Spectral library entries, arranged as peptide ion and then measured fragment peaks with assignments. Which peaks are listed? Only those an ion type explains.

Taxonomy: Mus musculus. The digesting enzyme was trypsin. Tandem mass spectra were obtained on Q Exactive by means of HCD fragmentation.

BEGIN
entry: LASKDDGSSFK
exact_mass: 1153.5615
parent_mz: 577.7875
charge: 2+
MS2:
120.081 = 110 immonium F
129.102 = 1000 y1-H2O+
130.086 = 270 y1-NH3+
147.113 = 434 y1+
157.133 = 272 a2+
185.128 = 238 b2+
198.123 = 88 internal-SK-H2O
216.135 = 164 internal-SK
294.182 = 100 y2+
485.729 = 374 y9++
521.245 = 287 y10++
525.263 = 163 y5+
640.291 = 104 y6+
755.322 = 287 y7+
883.403 = 99 y8+
970.448 = 281 y9+
1041.476 = 101 y10+
END
Confidence: 99%